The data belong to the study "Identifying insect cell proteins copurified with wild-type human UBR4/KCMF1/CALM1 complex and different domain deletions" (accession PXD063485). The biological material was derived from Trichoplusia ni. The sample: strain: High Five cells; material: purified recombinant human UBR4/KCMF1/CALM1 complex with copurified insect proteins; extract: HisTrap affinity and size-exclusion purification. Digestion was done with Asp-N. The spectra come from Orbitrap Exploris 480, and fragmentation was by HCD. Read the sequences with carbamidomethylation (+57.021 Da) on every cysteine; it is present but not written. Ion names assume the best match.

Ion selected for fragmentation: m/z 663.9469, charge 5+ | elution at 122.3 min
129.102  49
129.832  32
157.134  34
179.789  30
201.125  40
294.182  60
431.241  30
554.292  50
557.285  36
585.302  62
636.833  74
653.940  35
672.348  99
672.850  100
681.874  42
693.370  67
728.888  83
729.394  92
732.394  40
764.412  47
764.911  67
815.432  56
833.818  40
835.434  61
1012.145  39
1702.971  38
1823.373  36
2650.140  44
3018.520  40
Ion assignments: 294.182: y2 +KF; 431.241: y3 +H; 672.348: y11++; 728.888: y12++ +I; 764.412: y13++ +A; 636.833: b11++; 693.370: b12++ +L; 835.434: b15-H2O++; 201.125: a2; 672.850: y11++ iso1; 729.394: y12++ iso1; 764.911: y13++ iso1
Rank 1: DLAKVQRAVCMLSNTTAIAEAWARLDHKF (90%)
Mods: only the fixed ones; Chemical formula: C145H235N43O42S2; Theoretical neutral mass: 3314.7016 Da; Mass error: -1.1 ppm; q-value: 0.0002; Residues whose order the peaks leave open: D1-M11, S13-T16, A19-D26, K28-F29